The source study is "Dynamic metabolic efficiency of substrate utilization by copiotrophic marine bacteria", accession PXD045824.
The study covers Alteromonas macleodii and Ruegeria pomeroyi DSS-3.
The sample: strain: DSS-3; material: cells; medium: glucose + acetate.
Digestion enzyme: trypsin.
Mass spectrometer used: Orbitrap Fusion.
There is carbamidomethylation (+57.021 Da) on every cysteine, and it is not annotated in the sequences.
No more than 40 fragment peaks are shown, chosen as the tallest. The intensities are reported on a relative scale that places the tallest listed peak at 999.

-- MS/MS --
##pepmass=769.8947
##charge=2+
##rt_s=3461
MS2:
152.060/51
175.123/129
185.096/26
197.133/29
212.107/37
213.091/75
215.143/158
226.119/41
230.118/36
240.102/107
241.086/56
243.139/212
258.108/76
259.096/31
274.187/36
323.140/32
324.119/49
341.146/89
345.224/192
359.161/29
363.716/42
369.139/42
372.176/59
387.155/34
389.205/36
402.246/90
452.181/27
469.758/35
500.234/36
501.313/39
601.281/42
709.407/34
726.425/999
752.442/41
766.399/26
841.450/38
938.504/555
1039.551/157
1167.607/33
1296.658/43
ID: LEEQTPDPQVQVR [high, 99%]
Modifications: none
Chemical formula: C65H107N19O24
Mass error: +0.8 ppm
Intensity explained: 62%
Protein match: Polysaccharide biosynthesis/export protein (SPO1756, Q5LSL1)
Order not shown by the fragments: L1-E2, P8-Q9, V12-R13
Ions assigned: y2 274.187; y3 402.246; y4 501.313; y6 726.425; y6 2+ 363.716; y7 841.450; y8 938.504; y8 2+ 469.758; y9 1039.551; y10 1167.607; y11 1296.658; b3 372.176; b4 500.234; b5 601.281; PQ internal 226.119; EQ internal 258.108; DPQ internal 341.146